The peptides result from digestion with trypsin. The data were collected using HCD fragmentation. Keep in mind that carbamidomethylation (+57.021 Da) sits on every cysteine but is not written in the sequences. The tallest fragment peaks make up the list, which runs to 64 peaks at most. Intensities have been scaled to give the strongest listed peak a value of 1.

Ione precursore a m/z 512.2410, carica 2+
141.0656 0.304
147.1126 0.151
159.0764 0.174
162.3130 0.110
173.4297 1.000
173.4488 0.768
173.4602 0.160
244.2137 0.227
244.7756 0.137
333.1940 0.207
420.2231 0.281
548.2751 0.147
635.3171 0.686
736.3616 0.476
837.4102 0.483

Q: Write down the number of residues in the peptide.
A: 9 residues in total.

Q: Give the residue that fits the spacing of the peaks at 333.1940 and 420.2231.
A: The match is serine (S): gap 87.0291, residue mass 87.0320.

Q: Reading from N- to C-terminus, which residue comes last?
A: Residue: lysine (K).

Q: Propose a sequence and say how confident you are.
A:
1. ADTTSQSWK (0.99)

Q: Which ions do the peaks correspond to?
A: y1 = 147.1126, y2 = 333.1940, y3 = 420.2231, y5 = 635.3171, y6 = 736.3616, y7 = 837.4102, a2 = 159.0764

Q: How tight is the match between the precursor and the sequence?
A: The error is +0.5 ppm, given a calculated m/z of 512.2407.

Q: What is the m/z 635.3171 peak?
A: The ion y5 accounts for m/z 635.3171: the last 5 residues (SQSWK), charge 1+.